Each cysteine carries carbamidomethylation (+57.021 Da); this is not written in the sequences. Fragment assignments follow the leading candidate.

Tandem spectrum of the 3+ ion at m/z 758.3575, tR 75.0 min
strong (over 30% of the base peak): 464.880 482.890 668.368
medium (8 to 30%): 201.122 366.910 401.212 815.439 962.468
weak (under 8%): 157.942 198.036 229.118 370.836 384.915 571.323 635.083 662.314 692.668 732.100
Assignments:
ion	m/z
y6	668.368
y3	401.212
y7	815.439
y8	962.468
a2	201.122
b6	662.314
y5	571.323
b2	229.118
Sequence: DLYGNVVM[+15.9949]SGGTTM[+15.9949]FPGIPER (fairly confident)
PTMs: oxidation on M8 and oxidation on M14
Calculated mass: 2272.0504 Da
Bond coverage: 7 of 20
Neutral mass: 2272.051 Da
Order taken from the database: D1-L2, Y3-V6, V7-T13, G17-I18, P19-R21

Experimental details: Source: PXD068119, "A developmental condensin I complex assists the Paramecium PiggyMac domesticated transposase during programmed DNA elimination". The sample comes from Paramecium tetraurelia. Proteolysis: trypsin. Acquisition instrument: timsTOF Pro 2.